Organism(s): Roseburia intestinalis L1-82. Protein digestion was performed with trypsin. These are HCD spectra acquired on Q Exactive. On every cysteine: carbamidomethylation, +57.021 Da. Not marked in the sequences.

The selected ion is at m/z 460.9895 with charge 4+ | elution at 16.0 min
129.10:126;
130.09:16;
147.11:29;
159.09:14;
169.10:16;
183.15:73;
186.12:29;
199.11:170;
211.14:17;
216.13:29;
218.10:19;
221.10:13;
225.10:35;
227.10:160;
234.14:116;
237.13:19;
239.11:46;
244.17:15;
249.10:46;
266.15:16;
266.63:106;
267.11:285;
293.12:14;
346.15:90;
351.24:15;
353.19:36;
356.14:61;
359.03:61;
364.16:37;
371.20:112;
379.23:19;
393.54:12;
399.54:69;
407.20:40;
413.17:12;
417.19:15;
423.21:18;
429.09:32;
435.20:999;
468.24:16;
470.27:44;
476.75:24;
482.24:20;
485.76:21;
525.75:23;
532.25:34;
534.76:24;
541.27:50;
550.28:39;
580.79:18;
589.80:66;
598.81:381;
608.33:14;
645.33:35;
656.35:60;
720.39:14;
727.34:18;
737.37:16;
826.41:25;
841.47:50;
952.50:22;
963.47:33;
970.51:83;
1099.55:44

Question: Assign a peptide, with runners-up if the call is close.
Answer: HEPAPIPEEGKWVHSK
ID confidence: 99%

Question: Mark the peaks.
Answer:
147.11: y1
234.14: y2
371.20: y3
470.27: y4
656.35: y5
841.47: y7
970.51: y8
485.76: y8++
1099.55: y9
550.28: y9++
598.81: y10++
399.54: y10+++
267.11: b2
364.16: b3
435.20: b4
218.10: b4++
532.25: b5
266.63: b5++
645.33: b6
129.10: y1-H2O
130.09: y1-NH3
216.13: y2-H2O
353.19: y3-H2O
952.50: y8-H2O
476.75: y8-H2O++
541.27: y9-H2O++
589.80: y10-H2O++
249.10: b2-H2O
346.15: b3-H2O
417.19: b4-H2O
239.11: a2
407.20: a4
169.10: int PA
183.15: int PI-CO
186.12: int GK
199.11: int EP-CO
211.14: int PI
225.10: int HS
227.10: int EP
237.13: int VH
266.15: int PAP
356.14: int PEE
379.23: int PAPI
413.17: int PEEG
423.21: int WVH
727.34: int PEEGKW
159.09: imm W

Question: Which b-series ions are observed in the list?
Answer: b2, b3, b4, b5 and b6.

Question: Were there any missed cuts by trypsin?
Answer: 1 found, after K11.

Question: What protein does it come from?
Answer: NIF system FeS cluster assembly NifU N-terminal domain-containing protein (RIL182_01791, C7GFG2), residues 19 to 34.

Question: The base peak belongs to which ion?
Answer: For m/z 435.20, the assignment is b4: the first 4 residues (HEPA), charge 1+.